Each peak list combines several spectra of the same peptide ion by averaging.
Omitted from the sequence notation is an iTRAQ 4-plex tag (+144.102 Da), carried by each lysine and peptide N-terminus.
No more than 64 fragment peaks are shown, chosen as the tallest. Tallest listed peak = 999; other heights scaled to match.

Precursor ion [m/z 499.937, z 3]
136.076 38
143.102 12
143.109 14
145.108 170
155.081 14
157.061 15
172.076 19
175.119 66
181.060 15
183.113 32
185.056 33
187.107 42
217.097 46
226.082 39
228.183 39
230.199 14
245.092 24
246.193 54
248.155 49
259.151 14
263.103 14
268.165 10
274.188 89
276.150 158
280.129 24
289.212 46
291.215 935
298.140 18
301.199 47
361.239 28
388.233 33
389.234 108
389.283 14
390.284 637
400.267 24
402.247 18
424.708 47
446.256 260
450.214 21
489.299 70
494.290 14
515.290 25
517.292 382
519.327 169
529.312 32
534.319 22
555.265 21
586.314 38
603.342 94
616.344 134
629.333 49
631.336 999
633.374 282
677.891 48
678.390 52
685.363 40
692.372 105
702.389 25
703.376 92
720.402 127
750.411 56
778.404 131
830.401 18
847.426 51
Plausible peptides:
1. MIGANFSNEVK, 0.99
Modified residues: only the fixed ones
Formula: C60[13C]6H108N16[15N]2O19S
Bonds covered: 10 of 10
Order not shown by the fragments: none
Matched peaks: 631.34 = b5; 291.22 = y1; 390.28 = y2; 517.29 = b4; 633.37 = y4; 446.26 = b3; 145.11 = cleaved tag; 519.33 = y3; 276.15 = b1; 616.34 = y4-NH3; 778.40 = b6; 720.40 = y5; 389.23 = b2; 603.34 = a5; 703.38 = y5-NH3; 274.19 = y1-NH3; 489.30 = a4; 750.41 = a6; 847.43 = b7-H2O; 248.16 = a1; 361.24 = a2; 702.39 = y5-H2O

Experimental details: The sample was taken from Plasmodium falciparum. The method of fragmentation was HCD.